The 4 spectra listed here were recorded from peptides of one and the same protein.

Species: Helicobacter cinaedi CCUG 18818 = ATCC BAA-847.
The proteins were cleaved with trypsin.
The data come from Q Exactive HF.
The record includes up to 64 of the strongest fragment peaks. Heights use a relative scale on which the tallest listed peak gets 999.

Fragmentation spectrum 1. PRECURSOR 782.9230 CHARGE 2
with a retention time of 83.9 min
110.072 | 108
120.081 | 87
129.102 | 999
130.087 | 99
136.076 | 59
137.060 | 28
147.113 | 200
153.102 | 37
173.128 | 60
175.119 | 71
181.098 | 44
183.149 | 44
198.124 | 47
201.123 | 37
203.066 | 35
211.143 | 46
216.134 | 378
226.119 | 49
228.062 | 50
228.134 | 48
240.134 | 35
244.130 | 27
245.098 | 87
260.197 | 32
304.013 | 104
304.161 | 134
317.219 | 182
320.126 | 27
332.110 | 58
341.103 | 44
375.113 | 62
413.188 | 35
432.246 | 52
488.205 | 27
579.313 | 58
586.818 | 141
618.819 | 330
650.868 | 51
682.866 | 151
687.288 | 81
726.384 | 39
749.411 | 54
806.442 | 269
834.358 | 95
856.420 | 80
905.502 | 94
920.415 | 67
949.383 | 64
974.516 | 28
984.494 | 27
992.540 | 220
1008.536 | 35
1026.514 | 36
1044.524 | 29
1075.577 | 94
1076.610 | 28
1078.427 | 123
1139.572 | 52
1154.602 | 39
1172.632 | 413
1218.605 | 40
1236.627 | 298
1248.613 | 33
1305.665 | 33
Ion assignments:
  147.113 y1 +K
  260.197 y2 +L
  317.219 y3 +G
  432.246 y4 +D
  579.313 y5 +F
  749.411 y7 +GL
  806.442 y8 +G
  905.502 y9 +V
  992.540 y10 +S
  1139.572 y11 +M(ox)
  1236.627 y12 +P
  618.819 y12++
  682.866 y13++ +K
  726.384 y14++ +S
  201.123 b2 +IS
  1248.613 b12
  1305.665 b13 +G
  129.102 y1-H2O
  130.087 y1-NH3
  974.516 y10-H2O
  1075.577 y11-CH4SO
  1172.632 y12-CH4SO
  1218.605 y12-H2O
  586.818 y12-CH4SO++
  650.868 y13-CH4SO++
  856.420 b9-NH3
  173.128 a2
  226.119 int SVG-H2O
  228.134 int GGL
  244.130 int SVG
  320.126 int FDG
  120.081 immonium F
First choice: ISKPM(ox)SVGGLFDGLK (confidence 99%)

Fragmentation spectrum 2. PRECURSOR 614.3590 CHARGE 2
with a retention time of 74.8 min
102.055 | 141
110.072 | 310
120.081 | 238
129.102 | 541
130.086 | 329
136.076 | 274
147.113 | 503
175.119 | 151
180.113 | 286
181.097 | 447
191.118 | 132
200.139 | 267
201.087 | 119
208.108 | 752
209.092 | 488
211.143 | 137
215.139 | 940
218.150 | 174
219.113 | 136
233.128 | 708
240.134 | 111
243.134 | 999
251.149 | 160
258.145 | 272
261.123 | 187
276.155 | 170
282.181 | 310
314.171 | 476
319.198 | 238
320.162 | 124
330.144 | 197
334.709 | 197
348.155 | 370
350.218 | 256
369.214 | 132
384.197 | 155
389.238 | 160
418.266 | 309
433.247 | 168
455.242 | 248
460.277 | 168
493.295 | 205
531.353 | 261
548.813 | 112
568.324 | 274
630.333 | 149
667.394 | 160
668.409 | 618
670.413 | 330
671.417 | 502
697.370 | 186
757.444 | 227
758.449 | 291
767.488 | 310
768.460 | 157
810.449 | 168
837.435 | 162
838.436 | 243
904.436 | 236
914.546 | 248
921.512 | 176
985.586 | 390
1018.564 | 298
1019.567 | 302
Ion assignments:
  147.113 y1 +K
  218.150 y2 +A
  319.198 y3 +T
  418.266 y4 +V
  531.353 y5 +I
  668.409 y6 +H
  334.709 y6++
  914.546 y8 +FV
  985.586 y9 +A
  493.295 y9++
  243.134 b2 +LE
  314.171 b3 +A
  697.370 b6 +FVH
  810.449 b7 +I
  129.102 y1-H2O
  130.086 y1-NH3
  200.139 y2-H2O
  548.813 y10-H2O++
  215.139 a2
  330.144 int EAF-H2O
  348.155 int EAF
  350.218 int VHI
  455.242 int AFVH
  102.055 immonium E
  110.072 immonium H
  120.081 immonium F
First choice: LEAFVHIVTAK (confidence 99%)

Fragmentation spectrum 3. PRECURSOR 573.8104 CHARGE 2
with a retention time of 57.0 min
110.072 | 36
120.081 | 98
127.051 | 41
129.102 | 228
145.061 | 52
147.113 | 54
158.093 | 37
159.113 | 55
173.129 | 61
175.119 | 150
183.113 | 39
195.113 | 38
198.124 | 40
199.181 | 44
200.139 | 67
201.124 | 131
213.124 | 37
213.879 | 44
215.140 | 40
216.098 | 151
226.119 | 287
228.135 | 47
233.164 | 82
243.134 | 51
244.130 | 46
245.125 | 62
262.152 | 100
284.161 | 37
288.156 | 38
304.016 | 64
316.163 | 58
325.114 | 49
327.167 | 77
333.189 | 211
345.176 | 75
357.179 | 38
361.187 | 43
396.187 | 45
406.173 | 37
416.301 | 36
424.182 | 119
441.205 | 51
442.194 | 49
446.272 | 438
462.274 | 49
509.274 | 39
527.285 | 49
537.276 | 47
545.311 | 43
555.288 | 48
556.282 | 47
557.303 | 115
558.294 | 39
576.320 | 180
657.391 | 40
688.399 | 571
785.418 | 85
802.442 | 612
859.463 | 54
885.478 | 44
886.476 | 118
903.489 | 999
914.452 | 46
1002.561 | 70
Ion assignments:
  175.119 y1 +R
  262.152 y2 +S
  333.189 y3 +A
  446.272 y4 +L
  288.156 y5++ +E
  688.399 y6 +I
  802.442 y7 +N
  903.489 y8 +T
  1002.561 y9 +V
  145.061 b2 +GS
  244.130 b3 +V
  345.176 b4 +T
  885.478 b9
  158.093 y1-NH3
  245.125 y2-NH3
  316.163 y3-NH3
  557.303 y5-H2O
  558.294 y5-NH3
  785.418 y7-NH3
  127.051 b2-H2O
  226.119 b3-H2O
  327.167 b4-H2O
  441.205 b5-H2O
  442.194 b5-NH3
  173.129 int VT-CO
  183.113 int VT-H2O
  200.139 int NI-CO
  201.124 int VT
  215.140 int IE-CO
  216.098 int TN
  228.135 int NI
  243.134 int IE
  357.179 int NIE
First choice: GSVTNIELASR (confidence 99%)

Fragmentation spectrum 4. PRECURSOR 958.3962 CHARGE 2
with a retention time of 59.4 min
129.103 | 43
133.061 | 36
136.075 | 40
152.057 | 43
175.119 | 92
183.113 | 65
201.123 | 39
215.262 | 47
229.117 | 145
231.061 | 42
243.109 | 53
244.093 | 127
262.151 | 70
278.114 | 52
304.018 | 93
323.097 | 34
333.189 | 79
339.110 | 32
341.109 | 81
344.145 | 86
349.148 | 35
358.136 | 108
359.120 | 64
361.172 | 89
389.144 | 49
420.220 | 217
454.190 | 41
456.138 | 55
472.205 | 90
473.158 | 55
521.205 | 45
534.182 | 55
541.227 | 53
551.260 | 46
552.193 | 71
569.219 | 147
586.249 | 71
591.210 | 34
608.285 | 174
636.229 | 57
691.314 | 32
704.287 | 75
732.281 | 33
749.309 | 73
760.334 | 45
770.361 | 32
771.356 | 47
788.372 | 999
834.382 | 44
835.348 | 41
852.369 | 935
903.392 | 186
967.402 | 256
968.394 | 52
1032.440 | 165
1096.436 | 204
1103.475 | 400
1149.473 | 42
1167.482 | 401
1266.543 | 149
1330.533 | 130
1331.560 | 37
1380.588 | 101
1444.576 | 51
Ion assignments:
  175.119 y1 +R
  262.151 y2 +S
  333.189 y3 +A
  420.220 y4 +S
  551.260 y5 +M
  608.285 y6 +G
  852.369 y8 +PM(ox)
  967.402 y9 +D
  1096.436 y10 +E
  1167.482 y11 +A
  1330.533 y12 +Y
  1444.576 y13 +N
  229.117 b2 +LD
  344.145 b3 +D
  472.205 b4 +Q
  586.249 b5 +N
  749.309 b6 +Y
  691.314 y7-CH4SO
  788.372 y8-CH4SO
  835.348 y8-NH3
  1032.440 y10-CH4SO
  1103.475 y11-CH4SO
  1149.473 y11-H2O
  1266.543 y12-CH4SO
  1380.588 y13-CH4SO
  454.190 b4-H2O
  569.219 b5-NH3
  732.281 b6-NH3
  201.123 a2
  231.061 int DD
  243.109 int QN
  244.093 int DQ
  278.114 int NY
  349.148 int NYA
  358.136 int DQN
  359.120 int DDQ
  136.075 immonium Y
First choice: LDDQNYAEDPM(ox)GMSASR (confidence 99%)

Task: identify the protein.
Cell division protein FtsA (ftsA, A0ABN0B8A8).

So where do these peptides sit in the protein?
GSVTNIELASR (48-58), LDDQNYAEDPMGMSASR (137-153), LEAFVHIVTAK (154-164), ISKPMSVGGLFDGLK (353-367).

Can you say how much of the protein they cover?
Of the 461 residues in the protein, the peptides cover 54, or 12%.